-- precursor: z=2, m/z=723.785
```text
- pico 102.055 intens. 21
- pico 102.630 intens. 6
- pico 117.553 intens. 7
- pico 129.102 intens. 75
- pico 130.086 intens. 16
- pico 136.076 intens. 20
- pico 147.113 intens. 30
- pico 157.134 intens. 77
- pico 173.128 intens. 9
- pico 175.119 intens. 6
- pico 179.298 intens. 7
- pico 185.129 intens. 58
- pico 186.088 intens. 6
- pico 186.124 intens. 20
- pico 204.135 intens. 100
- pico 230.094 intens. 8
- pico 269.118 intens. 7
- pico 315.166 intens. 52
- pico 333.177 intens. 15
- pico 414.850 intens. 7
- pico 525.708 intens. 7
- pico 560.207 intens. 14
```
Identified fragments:
| m/z | ion |
|---|---|
| 204.135 | y2 |
| 129.102 | y1-H2O |
| 147.113 | y1 |
| 102.055 | immonium E |
| 186.124 | y2-H2O |
| 130.086 | y1-NH3 |
Plausible peptides:
1. TSSEMM(ox)EWEDGK as its M+1 isotope (0.30)
2. TSSEM(ox)MEWEDGK as its M+1 isotope (0.30)
Neutral mass: 1445.555 Da (M+1 peak)

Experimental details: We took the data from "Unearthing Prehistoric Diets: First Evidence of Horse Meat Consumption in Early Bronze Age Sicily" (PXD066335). The sample: material: pottery residue (ceramic sherd powder); setting: archaeological site, Early Bronze Age ritual enclosure; time: Early Bronze Age (third millennium BCE); extract: sequential acidic and alkaline SDS extraction, pooled. Cleavage enzyme: trypsin. The instrument in this experiment was Q Exactive Plus. Fragments with a clear isotope pattern were recalculated as singly charged ions.